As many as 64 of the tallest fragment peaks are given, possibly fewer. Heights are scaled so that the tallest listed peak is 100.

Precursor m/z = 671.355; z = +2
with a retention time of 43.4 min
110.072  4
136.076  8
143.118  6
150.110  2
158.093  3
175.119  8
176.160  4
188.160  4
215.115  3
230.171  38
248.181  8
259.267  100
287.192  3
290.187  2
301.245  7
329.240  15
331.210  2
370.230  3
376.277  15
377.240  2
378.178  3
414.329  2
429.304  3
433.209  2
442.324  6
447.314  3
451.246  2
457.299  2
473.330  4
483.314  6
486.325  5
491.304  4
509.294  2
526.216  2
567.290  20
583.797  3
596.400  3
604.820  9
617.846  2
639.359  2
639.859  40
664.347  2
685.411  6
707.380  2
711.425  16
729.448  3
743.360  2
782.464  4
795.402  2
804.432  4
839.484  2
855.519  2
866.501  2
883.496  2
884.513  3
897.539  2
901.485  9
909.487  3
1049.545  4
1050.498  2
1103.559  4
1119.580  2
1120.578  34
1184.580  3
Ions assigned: 136.076 imm. Y; 158.093 y1-NH3; 175.119 y1; 215.115 y2-NH3; 230.171 cleaved tag; 287.192 b1; 370.230 b2-CH4SO; 378.178 y3-NH3; 483.314 b3-CH4SO; 567.290 y5; 596.400 b4-CH4SO; 639.359 p-CH4SO^2; 711.425 b5-CH4SO; 782.464 b6-CH4SO; 795.402 y7
Call: (tmt)-GM(ox)LIDATYGR (prob. 0.90)
PTMs: a TMT 6/10/11-plex tag on the N-terminus and oxidation on M2; Elemental formula: C55[13C]4H97N14[15N]O18S; Monoisotopic mass: 1340.6961 Da; Intensity explained: 26%; Bonds covered: 4 of 9; From protein: Extracellular matrix regulatory protein A (remA, Q7WY72); Location: 41-50; Taxon: Bacillus subtilis

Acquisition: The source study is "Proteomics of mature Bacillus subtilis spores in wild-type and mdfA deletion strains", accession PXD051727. Sample origin: Bacillus subtilis PY79. Experimental condition: strain: PY79; material: mature spores; extract: high pH reversed-phase peptide fraction; fraction: 3. The enzyme used for digestion was trypsin. Instrument | Orbitrap Fusion.